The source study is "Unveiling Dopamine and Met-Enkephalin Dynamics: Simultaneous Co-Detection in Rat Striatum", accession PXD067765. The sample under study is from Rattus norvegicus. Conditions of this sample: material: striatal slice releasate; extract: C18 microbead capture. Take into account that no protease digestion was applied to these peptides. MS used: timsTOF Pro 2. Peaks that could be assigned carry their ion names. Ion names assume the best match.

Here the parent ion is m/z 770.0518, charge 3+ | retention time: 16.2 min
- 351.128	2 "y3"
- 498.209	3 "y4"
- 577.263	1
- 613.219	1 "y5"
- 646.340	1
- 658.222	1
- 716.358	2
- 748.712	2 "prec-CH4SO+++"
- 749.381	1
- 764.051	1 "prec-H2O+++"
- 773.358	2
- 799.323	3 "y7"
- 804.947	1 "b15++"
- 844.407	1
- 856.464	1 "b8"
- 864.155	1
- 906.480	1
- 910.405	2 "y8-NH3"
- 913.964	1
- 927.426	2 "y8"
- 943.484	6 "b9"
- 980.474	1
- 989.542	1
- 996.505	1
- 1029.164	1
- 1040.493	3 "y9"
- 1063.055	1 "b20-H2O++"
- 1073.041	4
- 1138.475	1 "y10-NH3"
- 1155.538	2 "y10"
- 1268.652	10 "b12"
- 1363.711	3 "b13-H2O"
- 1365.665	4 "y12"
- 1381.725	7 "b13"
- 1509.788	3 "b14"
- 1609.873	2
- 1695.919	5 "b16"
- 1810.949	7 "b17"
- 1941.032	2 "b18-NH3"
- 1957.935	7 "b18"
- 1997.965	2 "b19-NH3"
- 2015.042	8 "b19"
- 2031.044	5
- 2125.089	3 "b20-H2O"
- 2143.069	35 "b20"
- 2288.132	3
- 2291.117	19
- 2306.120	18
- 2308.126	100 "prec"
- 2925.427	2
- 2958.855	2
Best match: VAAKKDDQSPLDIKVSDFGQM[Oxidation]
Confidence in the match: 99%
Close rivals: none
Modifications: oxidation on M21
Calculated monoisotopic mass: 2307.1417 Da
Matched intensity: 76%
Protein: Microtubule-associated protein 2 (Map2, P15146)
Residues: 1043-1063
Species: Rattus norvegicus
Measured neutral mass: 2307.134 Da
Order not shown by the fragments: V1-Q8, P10-L11